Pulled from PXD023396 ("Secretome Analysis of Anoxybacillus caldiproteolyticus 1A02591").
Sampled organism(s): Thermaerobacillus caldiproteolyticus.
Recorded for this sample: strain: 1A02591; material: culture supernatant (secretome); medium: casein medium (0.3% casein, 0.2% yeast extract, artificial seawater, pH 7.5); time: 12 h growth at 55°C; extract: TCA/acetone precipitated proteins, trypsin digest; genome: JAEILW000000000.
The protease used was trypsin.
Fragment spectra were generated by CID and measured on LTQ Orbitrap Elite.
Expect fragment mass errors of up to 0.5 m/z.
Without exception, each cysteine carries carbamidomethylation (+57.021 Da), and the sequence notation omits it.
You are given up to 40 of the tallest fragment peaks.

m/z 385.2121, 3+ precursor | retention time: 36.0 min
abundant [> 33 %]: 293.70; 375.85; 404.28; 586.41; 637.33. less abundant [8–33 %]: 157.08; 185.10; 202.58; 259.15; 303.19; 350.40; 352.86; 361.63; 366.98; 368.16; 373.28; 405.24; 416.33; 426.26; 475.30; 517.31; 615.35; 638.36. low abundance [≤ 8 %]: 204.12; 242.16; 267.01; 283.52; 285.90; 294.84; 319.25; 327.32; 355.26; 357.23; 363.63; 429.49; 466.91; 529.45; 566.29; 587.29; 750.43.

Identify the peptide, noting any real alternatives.
1. LHEADAITVGK (99%)

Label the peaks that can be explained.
{"y4++": 202.58, "y2": 204.12, "y5++": 259.15, "y3": 303.19, "b6++": 319.25, "b7-H2O++": 366.98, "b7++": 375.85, "y4": 404.28, "y4 isotope": 405.24, "b8++": 426.26, "b9-H2O++": 466.91, "y5": 517.31, "b5": 566.29, "b6": 637.33, "b6 isotope": 638.36, "b7": 750.43}

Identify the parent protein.
Glutamyl-tRNA(Gln) amidotransferase subunit A (gatA, A0A7V9ZA08), residues 111 to 121.

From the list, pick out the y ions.
y2, y3, y4 and y5.